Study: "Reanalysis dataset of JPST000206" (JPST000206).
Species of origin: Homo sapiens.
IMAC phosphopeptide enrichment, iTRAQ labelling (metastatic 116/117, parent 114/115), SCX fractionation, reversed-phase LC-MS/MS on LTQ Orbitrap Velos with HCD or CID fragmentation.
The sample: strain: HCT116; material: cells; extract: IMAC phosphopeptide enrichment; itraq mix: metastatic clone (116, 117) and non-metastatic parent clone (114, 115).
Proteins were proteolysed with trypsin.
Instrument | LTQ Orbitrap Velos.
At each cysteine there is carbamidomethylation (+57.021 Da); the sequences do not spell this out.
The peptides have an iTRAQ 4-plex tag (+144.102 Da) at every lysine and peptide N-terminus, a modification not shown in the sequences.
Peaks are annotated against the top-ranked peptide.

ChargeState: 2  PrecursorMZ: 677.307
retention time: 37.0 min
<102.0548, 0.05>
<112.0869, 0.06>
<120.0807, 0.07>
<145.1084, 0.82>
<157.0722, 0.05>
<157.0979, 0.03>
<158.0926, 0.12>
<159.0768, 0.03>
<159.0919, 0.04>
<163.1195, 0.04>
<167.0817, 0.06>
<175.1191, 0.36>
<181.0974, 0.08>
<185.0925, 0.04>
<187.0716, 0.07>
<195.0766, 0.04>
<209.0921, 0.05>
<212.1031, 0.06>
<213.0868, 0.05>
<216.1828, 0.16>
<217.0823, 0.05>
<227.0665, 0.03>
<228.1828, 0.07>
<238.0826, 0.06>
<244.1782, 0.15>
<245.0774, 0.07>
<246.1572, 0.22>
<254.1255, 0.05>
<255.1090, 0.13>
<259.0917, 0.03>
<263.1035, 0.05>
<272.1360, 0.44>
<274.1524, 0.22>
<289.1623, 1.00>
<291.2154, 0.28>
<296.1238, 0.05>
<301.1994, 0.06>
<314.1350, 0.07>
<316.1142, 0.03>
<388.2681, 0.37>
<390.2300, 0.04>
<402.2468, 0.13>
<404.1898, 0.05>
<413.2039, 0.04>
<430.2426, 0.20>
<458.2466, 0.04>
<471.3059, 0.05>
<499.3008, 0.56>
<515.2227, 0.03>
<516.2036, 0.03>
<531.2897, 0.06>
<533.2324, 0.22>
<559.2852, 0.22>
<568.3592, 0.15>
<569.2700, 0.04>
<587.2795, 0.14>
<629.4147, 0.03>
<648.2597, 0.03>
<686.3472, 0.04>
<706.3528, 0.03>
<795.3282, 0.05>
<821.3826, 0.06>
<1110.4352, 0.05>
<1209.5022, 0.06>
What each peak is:
175.1191,y1 +R
289.1623,y2 +N
404.1898,y3 +D
533.2324,y4 +E
648.2597,y5 +D
795.3282,y6 +F
1110.4352,y9 +GEE
244.1782,b1 +V
301.1994,b2 +G
430.2426,b3 +E
559.2852,b4 +E
706.3528,b5 +F
821.3826,b6 +D
158.0926,y1-NH3
272.1360,y2-NH3
515.2227,y4-H2O
516.2036,y4-NH3
216.1828,a1
402.2468,a3
531.2897,a4
159.0768,GE-CO internal
187.0716,GE internal
217.0823,DE-CO internal
227.0665,DE-H2O internal
245.0774,DE internal
259.0917,EE internal
263.1035,FD internal
316.1142,GEE internal
102.0548,E immonium
112.0869,R-NH3 immonium
120.0807,F immonium
145.1084,tag ion
Best hit: VGEEFDEDNR
Estimated confidence: 99%
Competing matches: none close
Elemental formula: C53[13C]3H84N15[15N]O23
Calculated monoisotopic mass: 1352.5966 Da
Intensity explained: 60%
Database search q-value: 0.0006
Protein match: Retinoid-binding protein 7 (RBP7, Q96R05)
Taxon: Homo sapiens
Neutral mass: 1352.599 Da
Order taken from the database: none